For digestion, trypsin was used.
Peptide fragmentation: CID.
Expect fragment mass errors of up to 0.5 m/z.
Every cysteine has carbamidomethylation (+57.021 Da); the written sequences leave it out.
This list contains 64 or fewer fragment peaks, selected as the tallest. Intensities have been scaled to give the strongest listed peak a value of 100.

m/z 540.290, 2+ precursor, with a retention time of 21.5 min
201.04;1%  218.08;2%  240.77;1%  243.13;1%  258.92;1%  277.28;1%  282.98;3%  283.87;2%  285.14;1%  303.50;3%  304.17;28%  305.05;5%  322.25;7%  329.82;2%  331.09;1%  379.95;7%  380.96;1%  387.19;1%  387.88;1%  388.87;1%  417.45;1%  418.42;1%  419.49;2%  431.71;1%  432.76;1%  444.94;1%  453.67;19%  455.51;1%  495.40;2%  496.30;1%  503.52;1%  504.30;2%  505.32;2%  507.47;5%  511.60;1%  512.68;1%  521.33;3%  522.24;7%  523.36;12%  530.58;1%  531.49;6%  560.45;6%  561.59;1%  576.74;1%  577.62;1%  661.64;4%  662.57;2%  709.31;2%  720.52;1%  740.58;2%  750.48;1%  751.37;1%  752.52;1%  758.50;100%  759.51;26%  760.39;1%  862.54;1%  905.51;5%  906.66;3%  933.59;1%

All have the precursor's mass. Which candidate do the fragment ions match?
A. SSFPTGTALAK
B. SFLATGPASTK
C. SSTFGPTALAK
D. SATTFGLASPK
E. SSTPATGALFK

The answer is A, SSFPTGTALAK. Totals of matched b and y ions: 15 for A, 8 for B, 9 for C, 3 for D and 4 for E.

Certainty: almost certain, 99%
Peak identities:
560.45  y6
661.64  y7
758.50  y8
379.95  y8++
453.67  y9++
322.25  b3
304.17  b3-H2O
531.49  precursor-H2O++
561.59  y6 isotope
662.57  y7 isotope
759.51  y8 isotope